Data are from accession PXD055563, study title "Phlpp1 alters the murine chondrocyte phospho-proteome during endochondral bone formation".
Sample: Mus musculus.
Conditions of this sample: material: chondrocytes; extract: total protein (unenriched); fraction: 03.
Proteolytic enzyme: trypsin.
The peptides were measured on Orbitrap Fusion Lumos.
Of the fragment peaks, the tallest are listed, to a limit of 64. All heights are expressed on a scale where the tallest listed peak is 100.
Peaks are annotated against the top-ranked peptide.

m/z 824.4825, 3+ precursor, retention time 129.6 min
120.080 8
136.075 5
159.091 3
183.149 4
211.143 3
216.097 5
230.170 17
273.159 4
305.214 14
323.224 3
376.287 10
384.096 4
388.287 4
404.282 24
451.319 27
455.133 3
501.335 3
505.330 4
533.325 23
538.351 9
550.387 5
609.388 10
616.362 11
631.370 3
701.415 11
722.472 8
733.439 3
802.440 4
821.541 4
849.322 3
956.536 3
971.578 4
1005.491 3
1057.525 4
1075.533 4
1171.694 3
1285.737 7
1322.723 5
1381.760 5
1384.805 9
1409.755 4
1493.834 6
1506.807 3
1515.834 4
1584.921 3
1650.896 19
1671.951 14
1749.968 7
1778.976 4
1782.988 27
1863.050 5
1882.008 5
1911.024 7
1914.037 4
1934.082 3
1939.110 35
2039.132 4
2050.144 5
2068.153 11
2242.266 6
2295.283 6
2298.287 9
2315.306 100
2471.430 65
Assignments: no assignments
Leading candidate: no reliable match